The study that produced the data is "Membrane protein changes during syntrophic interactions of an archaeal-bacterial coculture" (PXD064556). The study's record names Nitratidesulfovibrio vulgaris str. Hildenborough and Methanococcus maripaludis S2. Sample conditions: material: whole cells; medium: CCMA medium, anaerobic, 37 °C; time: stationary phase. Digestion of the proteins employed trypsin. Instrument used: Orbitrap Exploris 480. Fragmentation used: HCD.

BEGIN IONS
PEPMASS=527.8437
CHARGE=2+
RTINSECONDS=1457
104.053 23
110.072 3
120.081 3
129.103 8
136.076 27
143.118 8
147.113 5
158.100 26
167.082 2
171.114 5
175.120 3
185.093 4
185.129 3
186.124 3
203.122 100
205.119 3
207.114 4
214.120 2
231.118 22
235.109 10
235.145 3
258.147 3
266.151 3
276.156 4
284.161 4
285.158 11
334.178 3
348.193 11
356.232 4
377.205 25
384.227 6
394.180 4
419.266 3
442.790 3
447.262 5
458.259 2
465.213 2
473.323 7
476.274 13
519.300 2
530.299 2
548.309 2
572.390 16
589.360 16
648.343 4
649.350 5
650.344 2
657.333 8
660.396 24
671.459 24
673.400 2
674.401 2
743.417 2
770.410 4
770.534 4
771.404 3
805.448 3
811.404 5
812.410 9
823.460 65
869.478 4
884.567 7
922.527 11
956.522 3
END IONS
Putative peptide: GLNVVVGLRK - very strong, 99%
Modified residues: none | Calculated monoisotopic mass: 1053.6659 Da | Intensity explained: 18% | Bond coverage: 6 of 9 | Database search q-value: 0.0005 | Protein match: Ketol-acid reductoisomerase (NADP(+)) (ilvC, Q6LZH4) | Location: 39-48 | Organism: Methanococcus maripaludis | Observed mass: 1053.673 Da | Order taken from the database: G1-L2, G7-R9
Fragment annotation: y1-H2O (129.103), a2 (143.118), y1 (147.113), b2 (171.114), b3 (285.158), a4 (356.232), b4 (384.227), y8 2+ (442.790), y4 (473.323), y5 (572.390), y6 (671.459), y7 (770.534), y8 (884.567)